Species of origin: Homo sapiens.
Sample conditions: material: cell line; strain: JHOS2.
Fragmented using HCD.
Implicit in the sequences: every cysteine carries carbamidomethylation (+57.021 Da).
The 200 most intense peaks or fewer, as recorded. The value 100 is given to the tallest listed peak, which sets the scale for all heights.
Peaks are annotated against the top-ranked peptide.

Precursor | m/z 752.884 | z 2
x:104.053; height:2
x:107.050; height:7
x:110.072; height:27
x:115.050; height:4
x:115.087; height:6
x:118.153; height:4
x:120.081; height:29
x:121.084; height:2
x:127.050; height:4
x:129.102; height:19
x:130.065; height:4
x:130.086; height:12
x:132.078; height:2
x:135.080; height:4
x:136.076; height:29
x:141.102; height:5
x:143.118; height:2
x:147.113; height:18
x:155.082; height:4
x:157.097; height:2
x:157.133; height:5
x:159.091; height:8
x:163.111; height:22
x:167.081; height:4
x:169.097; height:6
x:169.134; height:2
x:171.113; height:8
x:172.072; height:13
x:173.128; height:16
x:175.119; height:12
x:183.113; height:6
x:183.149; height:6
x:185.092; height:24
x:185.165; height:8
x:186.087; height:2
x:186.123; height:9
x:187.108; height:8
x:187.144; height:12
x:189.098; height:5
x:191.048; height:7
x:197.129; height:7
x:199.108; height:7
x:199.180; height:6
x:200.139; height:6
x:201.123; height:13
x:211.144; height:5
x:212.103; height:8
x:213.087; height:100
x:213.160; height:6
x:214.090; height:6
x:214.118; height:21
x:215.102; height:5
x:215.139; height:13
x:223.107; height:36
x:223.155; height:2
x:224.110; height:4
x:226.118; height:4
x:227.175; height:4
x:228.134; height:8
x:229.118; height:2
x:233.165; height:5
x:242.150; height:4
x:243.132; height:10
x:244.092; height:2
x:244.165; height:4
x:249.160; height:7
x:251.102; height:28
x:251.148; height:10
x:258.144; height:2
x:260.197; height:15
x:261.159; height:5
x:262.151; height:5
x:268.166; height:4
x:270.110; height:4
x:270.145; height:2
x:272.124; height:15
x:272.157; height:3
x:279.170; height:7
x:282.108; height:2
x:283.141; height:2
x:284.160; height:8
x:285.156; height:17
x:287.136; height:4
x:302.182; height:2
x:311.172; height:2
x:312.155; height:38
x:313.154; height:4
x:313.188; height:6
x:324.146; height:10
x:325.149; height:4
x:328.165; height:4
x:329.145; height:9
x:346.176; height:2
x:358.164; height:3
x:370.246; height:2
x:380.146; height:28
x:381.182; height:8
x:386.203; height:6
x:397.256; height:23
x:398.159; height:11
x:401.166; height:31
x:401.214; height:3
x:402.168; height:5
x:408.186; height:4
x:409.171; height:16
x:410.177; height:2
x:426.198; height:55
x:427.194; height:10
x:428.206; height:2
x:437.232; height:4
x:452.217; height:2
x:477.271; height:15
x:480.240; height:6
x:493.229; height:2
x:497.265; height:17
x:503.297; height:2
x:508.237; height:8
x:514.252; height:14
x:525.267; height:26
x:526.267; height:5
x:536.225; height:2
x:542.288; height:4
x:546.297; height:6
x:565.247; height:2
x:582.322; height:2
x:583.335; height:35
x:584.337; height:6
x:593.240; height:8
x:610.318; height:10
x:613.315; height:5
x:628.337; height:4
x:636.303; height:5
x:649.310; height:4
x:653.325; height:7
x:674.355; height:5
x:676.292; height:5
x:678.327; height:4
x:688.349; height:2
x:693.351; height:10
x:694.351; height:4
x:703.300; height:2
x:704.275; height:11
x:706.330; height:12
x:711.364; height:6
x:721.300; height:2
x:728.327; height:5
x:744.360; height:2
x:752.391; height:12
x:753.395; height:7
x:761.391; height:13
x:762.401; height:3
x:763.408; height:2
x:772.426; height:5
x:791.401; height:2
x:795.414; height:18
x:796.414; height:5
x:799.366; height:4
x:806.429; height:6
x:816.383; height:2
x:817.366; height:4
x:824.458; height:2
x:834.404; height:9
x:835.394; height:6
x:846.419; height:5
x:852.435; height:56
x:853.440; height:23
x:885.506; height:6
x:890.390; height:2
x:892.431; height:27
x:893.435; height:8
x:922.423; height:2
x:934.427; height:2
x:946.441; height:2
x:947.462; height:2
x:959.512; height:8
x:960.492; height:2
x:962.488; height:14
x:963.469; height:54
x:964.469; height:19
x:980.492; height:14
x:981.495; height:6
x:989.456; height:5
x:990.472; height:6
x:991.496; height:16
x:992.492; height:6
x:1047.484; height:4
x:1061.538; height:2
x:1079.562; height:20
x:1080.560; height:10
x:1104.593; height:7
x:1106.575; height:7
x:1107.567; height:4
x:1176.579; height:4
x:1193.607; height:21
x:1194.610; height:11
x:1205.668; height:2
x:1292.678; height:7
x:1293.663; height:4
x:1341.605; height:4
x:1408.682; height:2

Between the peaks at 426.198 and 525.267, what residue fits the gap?
The separation is 99.069, consistent with valine (V) at residue mass 99.068.

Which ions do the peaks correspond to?
* 147.113 = y1
* 260.197 = y2
* 397.256 = y3
* 583.335 = y4
* 795.414 = y6
* 852.435 = y7
* 980.492 = y8
* 1079.562 = y9
* 1193.607 = y10
* 1292.678 = y11
* 213.087 = b2
* 312.155 = b3
* 426.198 = b4
* 525.267 = b5
* 653.325 = b6
* 922.423 = b9
* 129.102 = y1-H2O
* 130.086 = y1-NH3
* 962.488 = y8-H2O
* 963.469 = y8-NH3
* 1176.579 = y10-NH3
* 408.186 = b4-H2O
* 409.171 = b4-NH3
* 508.237 = b5-NH3
* 636.303 = b6-NH3
* 185.092 = a2
* 284.160 = a3
* 744.360 = parent-NH3^2
* 155.082 = int. GP
* 186.087 = int. QG
* 186.123 = int. VN-CO
* 187.108 = int. DV-CO
* 200.139 = int. VQ-CO
* 214.118 = int. VN
* 215.102 = int. DV
* 223.155 = int. HL-CO
* 228.134 = int. VQ
* 251.148 = int. HL
* 270.110 = int. GPD
* 283.141 = int. QGP
* 285.156 = int. VQG
* 313.188 = int. VNV
* 324.146 = int. WH
* 329.145 = int. DVN
* 437.232 = int. WHL
* 536.225 = int. PDWH
* 649.310 = int. PDWHL
* 110.072 = Imm-H
* 159.091 = Imm-W
* 214.090 = b2+i
* 325.149 = int. WH+i
* 410.177 = b4-NH3+i
* 526.267 = b5+i
* 584.337 = y4+i
* 796.414 = y6+i
* 853.440 = y7+i
* 964.469 = y8-NH3+i
* 981.495 = y8+i
* 1080.560 = y9+i
* 1194.610 = y10+i

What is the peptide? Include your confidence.
PDVNVQGPDWHLK
Confidence: 0.99

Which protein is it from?
Neuroblast differentiation-associated protein AHNAK (AHNAK, Q09666), residues 2881 to 2893.

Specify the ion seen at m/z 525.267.
Ion: b5. m/z: 525.267. Corresponds to the first 5 residues (PDVNV), charge 1+.

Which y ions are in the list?
y1, y2, y3, y4, y6, y7, y8, y9, y10 and y11.

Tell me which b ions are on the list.
b2, b3, b4, b5, b6 and b9.